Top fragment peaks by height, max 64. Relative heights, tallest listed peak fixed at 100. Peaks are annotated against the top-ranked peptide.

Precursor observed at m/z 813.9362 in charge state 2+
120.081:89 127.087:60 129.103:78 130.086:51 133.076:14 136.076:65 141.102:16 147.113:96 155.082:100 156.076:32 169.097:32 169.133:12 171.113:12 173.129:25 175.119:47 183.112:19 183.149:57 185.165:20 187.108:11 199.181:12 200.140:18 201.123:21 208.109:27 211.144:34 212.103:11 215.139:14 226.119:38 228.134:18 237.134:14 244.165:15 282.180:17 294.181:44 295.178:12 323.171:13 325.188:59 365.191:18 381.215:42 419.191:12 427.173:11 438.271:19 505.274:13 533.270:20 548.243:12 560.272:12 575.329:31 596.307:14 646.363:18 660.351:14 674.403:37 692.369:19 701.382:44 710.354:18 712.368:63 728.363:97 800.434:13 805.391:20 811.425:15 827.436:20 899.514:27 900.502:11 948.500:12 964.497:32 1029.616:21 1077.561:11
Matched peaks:
* 147.11 = y1
* 294.18 = y2
* 381.22 = y3
* 728.36 = y6
* 827.44 = y7
* 964.50 = y8
* 1077.56 = y9
* 596.31 = y10++
* 701.38 = y12++
* 155.08 = b2
* 226.12 = b3
* 323.17 = b4
* 800.43 = b8
* 899.51 = b9
* 129.10 = y1-H2O
* 130.09 = y1-NH3
* 710.35 = y6-H2O
* 692.37 = y12-H2O++
* 208.11 = b3-H2O
* 533.27 = b6-NH3
* 646.36 = b7-NH3
* 127.09 = a2
* 295.18 = a4
* 141.10 = PA-CO internal
* 169.10 = PA internal
* 183.15 = PL-CO internal
* 200.14 = LN-CO internal
* 211.14 = PL internal
* 228.13 = LN internal
* 237.13 = HV internal
* 282.18 = APL internal
* 325.19 = PLN internal
* 365.19 = NLH internal
* 438.27 = PLNL internal
* 575.33 = PLNLH internal
* 674.40 = PLNLHV internal
* 120.08 = imm F
* 136.08 = imm Y
Likeliest peptide: GPAPLNLHVP[Oxidation]AYSFK
Conf.: about even
Alternatives: -

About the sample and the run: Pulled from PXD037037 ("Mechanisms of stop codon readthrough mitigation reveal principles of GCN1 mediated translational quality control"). The study's record names Caenorhabditis elegans and Homo sapiens. The peptides come from proteins digested with trypsin. Note that the data were acquired on Q Exactive HF with HCD fragmentation.